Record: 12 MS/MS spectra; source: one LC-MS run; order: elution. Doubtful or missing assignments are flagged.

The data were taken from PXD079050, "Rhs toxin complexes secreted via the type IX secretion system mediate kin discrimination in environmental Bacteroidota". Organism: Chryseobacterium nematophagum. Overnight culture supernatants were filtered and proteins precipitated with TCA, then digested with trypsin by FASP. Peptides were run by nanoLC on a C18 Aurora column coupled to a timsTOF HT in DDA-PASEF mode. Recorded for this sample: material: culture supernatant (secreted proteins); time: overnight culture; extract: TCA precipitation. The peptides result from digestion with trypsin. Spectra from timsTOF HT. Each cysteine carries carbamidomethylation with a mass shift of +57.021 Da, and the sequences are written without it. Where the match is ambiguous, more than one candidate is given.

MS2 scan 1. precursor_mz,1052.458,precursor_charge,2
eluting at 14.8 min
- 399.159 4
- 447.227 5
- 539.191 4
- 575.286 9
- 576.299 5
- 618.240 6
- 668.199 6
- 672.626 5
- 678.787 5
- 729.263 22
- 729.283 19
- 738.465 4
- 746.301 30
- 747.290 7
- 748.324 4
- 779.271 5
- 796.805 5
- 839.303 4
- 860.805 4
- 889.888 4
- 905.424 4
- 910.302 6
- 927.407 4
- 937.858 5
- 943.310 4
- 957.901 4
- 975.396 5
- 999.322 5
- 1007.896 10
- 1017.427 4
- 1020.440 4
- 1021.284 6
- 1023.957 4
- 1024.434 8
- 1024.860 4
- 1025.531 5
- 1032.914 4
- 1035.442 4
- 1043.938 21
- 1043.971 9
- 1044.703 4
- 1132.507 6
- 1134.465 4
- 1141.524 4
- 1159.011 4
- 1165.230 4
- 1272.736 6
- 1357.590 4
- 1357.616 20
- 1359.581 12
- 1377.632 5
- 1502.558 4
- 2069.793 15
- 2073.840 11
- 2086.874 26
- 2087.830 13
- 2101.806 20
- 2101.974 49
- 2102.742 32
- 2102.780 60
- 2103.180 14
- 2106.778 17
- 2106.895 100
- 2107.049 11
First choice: NNTSNSQ[+0.9840]PQNNSNQQQSGR - about even / NNTSNSQPQNNSNQQQSGR with an M+1 precursor - less likely / NNTSN[+0.9840]SQPQNNSNQQQSGR - less likely
Organism: Chryseobacterium nematophagum
What each peak is for the leading candidate: 447.227 y4 | 575.286 y5 | 1132.507 y10 | 1357.616 y12 | 618.240 b6 | 747.290 b7 | 399.159 b4-H2O | 729.283 b7-H2O | 1043.938 precursor-NH3^2

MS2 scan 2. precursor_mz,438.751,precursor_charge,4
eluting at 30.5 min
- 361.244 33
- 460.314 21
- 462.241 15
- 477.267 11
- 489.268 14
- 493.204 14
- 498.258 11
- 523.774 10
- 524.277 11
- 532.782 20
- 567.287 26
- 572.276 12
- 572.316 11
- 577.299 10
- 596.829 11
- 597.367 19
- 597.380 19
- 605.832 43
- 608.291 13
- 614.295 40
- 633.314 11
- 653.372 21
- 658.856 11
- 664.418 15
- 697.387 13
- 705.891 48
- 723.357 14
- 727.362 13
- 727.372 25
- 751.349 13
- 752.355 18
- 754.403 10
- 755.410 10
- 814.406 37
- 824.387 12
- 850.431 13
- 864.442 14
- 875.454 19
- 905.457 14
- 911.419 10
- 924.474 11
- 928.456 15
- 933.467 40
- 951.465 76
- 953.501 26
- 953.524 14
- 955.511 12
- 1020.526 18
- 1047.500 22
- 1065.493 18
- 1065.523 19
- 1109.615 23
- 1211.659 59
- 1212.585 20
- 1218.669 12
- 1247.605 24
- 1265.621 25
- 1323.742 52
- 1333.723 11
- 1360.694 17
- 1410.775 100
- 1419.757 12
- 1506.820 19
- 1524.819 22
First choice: LLNSITRPGSDHVTLK with an M+1 precursor - about even / LLN[+0.9840]SITRPGSDHVTLK - less likely
A deamidated peptide is hard to tell from a heavier isotope of the unmodified one.
What each peak is for the leading candidate: 361.244 y3 | 460.314 y4 | 597.367 y5 | 953.501 y9 | 1109.615 y10 | 605.832 y11^2 | 1323.742 y12 | 1410.775 y13 | 705.891 y13^2 | 1524.819 y14 | 596.829 y11-H2O^2 | 653.372 y12-H2O^2 | 1506.820 y14-H2O | 754.403 y14-NH3^2

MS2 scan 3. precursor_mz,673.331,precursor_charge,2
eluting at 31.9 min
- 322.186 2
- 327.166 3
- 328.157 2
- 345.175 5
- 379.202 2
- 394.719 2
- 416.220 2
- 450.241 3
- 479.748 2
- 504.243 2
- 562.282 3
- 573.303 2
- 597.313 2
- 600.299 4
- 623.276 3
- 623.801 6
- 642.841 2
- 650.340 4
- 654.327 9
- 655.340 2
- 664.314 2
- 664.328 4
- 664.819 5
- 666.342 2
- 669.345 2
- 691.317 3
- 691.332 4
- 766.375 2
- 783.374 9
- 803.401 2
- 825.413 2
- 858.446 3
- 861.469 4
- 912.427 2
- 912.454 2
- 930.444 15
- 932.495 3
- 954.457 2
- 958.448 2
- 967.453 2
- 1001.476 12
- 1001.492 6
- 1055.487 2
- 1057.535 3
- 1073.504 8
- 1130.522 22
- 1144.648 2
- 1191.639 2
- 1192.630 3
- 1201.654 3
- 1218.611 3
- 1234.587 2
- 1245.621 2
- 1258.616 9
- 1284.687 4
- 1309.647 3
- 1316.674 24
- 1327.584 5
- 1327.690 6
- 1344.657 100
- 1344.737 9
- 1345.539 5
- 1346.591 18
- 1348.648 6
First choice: SKEAFQ[+0.9840]GFAMTK - almost certain
PTMs: deamidation on Q6
What each peak is: 379.202 y3 | 450.241 y4 | 597.313 y5 | 654.327 y6 | 783.374 y7 | 930.444 y8 | 1001.476 y9 | 1130.522 y10 | 1258.616 y11 | 345.175 b3 | 416.220 b4 | 967.453 b9 | 912.427 y8-H2O | 327.166 b3-H2O | 664.328 precursor-H2O^2 | 664.819 precursor-NH3^2

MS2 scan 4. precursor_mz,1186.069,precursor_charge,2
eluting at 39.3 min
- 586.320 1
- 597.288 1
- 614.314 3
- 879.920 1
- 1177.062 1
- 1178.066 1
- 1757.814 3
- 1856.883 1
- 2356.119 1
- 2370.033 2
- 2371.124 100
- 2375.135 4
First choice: ENASLVPN[+0.9840]GTHQLSSGTGFYYK - about even / ENASLVPNGTHQ[+0.9840]LSSGTGFYYK - less likely
The site of the modification is ambiguous.
What each peak is for the leading candidate: 1757.814 y16 | 1856.883 y17 | 614.314 b6 | 597.288 b6-NH3 | 586.320 a6 | 1177.062 precursor-H2O^2 | 2371.124 precursor

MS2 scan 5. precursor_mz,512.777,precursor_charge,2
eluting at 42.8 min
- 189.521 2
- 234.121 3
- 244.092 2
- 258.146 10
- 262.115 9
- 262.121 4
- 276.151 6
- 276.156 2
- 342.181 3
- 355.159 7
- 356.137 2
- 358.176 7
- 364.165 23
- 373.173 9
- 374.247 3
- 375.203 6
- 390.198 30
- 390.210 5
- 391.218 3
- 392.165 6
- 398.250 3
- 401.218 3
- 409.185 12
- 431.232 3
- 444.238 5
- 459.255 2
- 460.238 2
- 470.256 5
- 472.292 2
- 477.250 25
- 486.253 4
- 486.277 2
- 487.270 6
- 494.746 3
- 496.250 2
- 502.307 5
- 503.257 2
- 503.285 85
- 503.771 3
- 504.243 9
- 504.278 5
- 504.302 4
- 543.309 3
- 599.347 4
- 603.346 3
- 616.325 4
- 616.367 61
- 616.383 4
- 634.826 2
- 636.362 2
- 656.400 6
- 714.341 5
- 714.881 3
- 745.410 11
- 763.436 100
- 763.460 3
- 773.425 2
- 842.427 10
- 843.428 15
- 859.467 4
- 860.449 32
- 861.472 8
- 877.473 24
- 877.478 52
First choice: FNFLLNQ[+0.9840]K - almost certain
PTMs: deamidation on Q7
What each peak is: 276.156 y2 | 390.198 y3 | 503.285 y4 | 616.367 y5 | 763.436 y6 | 877.478 y7 | 262.121 b2 | 409.185 b3 | 258.146 y2-H2O | 373.173 y3-NH3 | 486.253 y4-NH3 | 599.347 y5-NH3 | 860.449 y7-NH3 | 392.165 b3-NH3 | 234.121 a2 | 503.771 precursor-H2O^2 | 244.092 internal-NQ[+0.9840] | 374.247 internal-FLL | 375.203 internal-NFL

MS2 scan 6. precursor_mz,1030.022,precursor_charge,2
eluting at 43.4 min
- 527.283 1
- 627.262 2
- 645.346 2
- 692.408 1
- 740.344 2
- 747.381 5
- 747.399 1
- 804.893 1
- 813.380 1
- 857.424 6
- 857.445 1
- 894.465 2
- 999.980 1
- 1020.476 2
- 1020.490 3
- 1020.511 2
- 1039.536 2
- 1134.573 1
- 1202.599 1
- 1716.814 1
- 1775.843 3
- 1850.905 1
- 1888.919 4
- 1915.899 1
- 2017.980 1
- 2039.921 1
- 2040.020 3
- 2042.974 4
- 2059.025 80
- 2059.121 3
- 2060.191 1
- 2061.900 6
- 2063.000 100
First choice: AVIGGEGN[+0.9840]GGIIYPDLHYGR - more likely than not
What each peak is: 645.346 y5 | 857.424 y7 | 1020.490 y8 | 1775.843 y17 | 1888.919 y18 | 527.283 b6 | 813.380 b10 | 1039.536 b12 | 1202.599 b13 | 2059.025 precursor

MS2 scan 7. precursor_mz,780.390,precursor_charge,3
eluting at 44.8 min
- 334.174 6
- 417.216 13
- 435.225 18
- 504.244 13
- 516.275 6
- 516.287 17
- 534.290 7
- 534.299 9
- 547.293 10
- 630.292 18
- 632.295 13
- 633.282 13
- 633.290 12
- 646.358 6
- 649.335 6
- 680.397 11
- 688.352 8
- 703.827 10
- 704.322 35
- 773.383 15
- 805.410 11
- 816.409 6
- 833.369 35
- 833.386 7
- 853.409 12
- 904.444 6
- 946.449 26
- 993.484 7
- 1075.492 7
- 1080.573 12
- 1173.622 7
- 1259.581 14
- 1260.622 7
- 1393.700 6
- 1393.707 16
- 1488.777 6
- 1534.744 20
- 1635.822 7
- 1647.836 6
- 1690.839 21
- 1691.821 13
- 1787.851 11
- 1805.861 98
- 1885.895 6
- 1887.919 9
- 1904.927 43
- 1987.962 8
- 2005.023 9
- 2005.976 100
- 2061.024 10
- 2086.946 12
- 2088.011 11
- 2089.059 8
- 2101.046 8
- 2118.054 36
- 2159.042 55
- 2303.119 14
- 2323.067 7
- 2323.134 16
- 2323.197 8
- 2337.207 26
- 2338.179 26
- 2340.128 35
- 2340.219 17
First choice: GYLTVDGVKFPSEIEAEGN[+0.9840]GQK - more likely than not / GYLTVDGVKFPSEIEAEGNGQ[+0.9840]K - less likely
The site of the modification is ambiguous.
What each peak is for the leading candidate: 504.244 y5 | 633.282 y6 | 704.322 y7 | 833.369 y8 | 946.449 y9 | 1075.492 y10 | 1259.581 y12 | 630.292 y12^2 | 703.827 y13^2 | 1534.744 y14 | 1690.839 y16 | 1805.861 y17 | 1904.927 y18 | 2005.976 y19 | 334.174 b3 | 435.225 b4 | 534.290 b5 | 805.410 b8 | 1080.573 b10 | 1393.700 b13 | 1635.822 b15 | 1787.851 y17-H2O | 1987.962 y19-H2O | 2101.046 y20-H2O | 417.216 b4-H2O | 516.287 b5-H2O | 688.352 b13-H2O^2 | 1488.777 b14-H2O

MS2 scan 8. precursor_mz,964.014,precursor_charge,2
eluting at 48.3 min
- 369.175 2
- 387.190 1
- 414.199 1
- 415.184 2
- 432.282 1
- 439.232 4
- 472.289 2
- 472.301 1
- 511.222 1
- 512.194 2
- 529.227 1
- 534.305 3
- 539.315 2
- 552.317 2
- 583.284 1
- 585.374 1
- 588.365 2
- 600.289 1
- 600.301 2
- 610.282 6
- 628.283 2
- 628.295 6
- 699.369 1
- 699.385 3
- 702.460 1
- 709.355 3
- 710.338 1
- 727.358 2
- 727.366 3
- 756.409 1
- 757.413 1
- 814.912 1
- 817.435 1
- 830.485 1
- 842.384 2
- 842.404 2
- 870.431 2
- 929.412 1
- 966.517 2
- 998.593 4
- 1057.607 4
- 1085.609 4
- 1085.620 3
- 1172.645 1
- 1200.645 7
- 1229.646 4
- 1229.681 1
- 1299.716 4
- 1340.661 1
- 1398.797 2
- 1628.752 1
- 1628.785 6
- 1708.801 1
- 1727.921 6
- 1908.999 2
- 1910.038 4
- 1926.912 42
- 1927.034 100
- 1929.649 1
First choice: EN[+0.9840]GINVVDSPAEIGVTIAK - about even / ENGIN[+0.9840]VVDSPAEIGVTIAK - less likely
The site of the modification is ambiguous.
Organism: Chryseobacterium nematophagum
What each peak is for the leading candidate: 432.282 y4 | 588.365 y6 | 830.485 y8 | 998.593 y10 | 1085.620 y11 | 1200.645 y12 | 1299.716 y13 | 1398.797 y14 | 415.184 b4 | 529.227 b5 | 628.295 b6 | 727.358 b7 | 842.384 b8 | 929.412 b9 | 534.305 y11-H2O^2 | 511.222 b5-H2O | 512.194 b5-NH3 | 610.282 b6-H2O | 709.355 b7-H2O | 710.338 b7-NH3 | 387.190 a4 | 600.301 a6 | 699.369 a7

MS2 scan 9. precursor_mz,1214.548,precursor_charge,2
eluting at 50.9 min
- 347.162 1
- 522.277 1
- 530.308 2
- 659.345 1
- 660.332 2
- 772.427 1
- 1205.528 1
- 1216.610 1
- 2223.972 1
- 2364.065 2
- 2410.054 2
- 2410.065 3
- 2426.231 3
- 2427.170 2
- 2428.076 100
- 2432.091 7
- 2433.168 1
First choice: GFGFIEM[+15.9949]NDDEGQ[+0.9840]QAIEALNGR - less likely / GFGFIEM[+15.9949]NDDEGQQ[+0.9840]AIEALNGR - less likely / GFGFIEM[+15.9949]N[+0.9840]DDEGQQAIEALNGR - less likely / GFGFIEM[+15.9949]NDDEGQQAIEALNGR with an M+1 precursor - less likely
What each peak is for the leading candidate: 530.308 y5 | 659.345 y6 | 772.427 y7 | 2223.972 y20 | 522.277 b5 | 1205.528 precursor-H2O^2 | 2428.076 precursor

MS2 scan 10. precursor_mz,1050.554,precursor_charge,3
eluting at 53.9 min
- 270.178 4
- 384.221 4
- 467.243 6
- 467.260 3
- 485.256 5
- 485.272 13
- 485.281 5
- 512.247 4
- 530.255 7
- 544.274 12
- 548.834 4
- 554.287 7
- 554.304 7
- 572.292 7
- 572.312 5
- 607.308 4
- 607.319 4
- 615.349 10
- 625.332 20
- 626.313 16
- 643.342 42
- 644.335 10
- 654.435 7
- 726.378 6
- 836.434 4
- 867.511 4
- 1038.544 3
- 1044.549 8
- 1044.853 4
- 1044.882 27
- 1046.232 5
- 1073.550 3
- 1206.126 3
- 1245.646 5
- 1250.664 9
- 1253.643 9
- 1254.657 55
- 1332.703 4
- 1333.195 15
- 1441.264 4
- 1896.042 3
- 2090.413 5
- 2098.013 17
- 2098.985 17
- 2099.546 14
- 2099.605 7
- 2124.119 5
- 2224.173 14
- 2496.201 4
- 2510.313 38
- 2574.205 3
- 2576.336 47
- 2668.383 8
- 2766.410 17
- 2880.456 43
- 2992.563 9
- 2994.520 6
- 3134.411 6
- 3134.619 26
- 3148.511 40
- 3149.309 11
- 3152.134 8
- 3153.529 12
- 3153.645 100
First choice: VGINTSAPDATLDIVANTADN[+0.9840]TKPDGLLVPR - less likely / VGINTSAPDATLDIVAN[+0.9840]TADNTKPDGLLVPR - less likely / VGINTSAPDATLDIVANTADNTKPDGLLVPR with an M+1 precursor - less likely
What each peak is for the leading candidate: 654.435 y6 | 2224.173 y21 | 1333.195 y26^2 | 2766.410 y27 | 2880.456 y28 | 270.178 b3 | 384.221 b4 | 485.272 b5 | 572.312 b6 | 643.342 b7 | 2496.201 b25 | 1245.646 y24-NH3^2 | 467.260 b5-H2O | 554.287 b6-H2O | 625.332 b7-H2O | 626.313 b7-NH3 | 615.349 a7 | 1044.549 precursor-H2O^3 | 1044.882 precursor-NH3^3

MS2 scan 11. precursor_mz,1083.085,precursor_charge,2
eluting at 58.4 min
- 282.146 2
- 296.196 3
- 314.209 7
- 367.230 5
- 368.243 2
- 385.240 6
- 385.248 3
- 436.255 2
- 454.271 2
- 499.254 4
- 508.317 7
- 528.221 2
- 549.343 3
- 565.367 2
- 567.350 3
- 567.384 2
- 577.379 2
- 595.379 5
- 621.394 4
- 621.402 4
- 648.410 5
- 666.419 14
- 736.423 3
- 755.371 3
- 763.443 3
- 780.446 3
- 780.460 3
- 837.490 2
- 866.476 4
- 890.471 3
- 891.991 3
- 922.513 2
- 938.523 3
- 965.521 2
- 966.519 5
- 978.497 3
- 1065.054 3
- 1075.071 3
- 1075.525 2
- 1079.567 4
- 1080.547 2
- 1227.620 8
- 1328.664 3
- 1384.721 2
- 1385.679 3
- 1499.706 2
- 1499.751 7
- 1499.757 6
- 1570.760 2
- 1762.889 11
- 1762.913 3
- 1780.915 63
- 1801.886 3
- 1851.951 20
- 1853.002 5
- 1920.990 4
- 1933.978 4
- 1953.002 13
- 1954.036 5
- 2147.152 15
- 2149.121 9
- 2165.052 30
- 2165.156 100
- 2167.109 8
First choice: LVTAPLANGTFNTQ[+0.9840]DLTLFK - more likely than not / LVTAPLANGTFN[+0.9840]TQDLTLFK - less likely
The site of the modification is ambiguous.
What each peak is for the leading candidate: 508.317 y4 | 621.394 y5 | 736.423 y6 | 966.519 y8 | 1080.547 y9 | 1227.620 y10 | 1328.664 y11 | 1385.679 y12 | 1499.751 y13 | 1570.760 y14 | 1780.915 y16 | 1851.951 y17 | 1953.002 y18 | 314.209 b3 | 385.248 b4 | 595.379 b6 | 666.419 b7 | 780.460 b8 | 837.490 b9 | 938.523 b10 | 1762.889 y16-H2O | 296.196 b3-H2O | 367.230 b4-H2O | 577.379 b6-H2O | 648.410 b7-H2O | 763.443 b8-NH3 | 567.384 a6 | 2165.156 precursor

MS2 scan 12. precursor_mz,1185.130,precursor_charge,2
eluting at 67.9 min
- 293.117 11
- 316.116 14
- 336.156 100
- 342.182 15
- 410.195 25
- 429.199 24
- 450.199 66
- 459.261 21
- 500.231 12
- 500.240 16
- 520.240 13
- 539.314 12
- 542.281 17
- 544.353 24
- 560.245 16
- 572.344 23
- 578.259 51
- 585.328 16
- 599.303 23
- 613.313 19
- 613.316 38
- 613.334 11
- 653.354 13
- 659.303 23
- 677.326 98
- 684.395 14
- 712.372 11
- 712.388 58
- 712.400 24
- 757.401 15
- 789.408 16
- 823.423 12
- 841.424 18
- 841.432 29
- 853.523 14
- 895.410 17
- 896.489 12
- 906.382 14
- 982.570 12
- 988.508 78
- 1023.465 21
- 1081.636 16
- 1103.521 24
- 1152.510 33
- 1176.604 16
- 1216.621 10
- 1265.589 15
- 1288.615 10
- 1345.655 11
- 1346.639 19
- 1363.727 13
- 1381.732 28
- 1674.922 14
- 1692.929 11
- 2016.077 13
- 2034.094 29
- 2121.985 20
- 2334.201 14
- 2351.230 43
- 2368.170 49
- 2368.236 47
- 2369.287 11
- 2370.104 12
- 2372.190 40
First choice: FTLPIPLAEVQ[+0.9840]GNPTIVQNPGY - about even / FTLPIPLAEVQGN[+0.9840]PTIVQNPGY - about even
The site of the modification is ambiguous.
What each peak is for the leading candidate: 336.156 y3 | 450.199 y4 | 578.259 y5 | 677.326 y6 | 988.508 y9 | 1288.615 y12 | 459.261 b4 | 572.344 b5 | 853.523 b8 | 982.570 b9 | 1081.636 b10 | 1381.732 b13 | 1692.929 b16 | 2034.094 b19 | 1363.727 b13-H2O | 1674.922 b16-H2O | 2016.077 b19-H2O | 544.353 a5 | 1176.604 precursor-NH3^2 | 429.199 internal-AEVQ[+0.9840]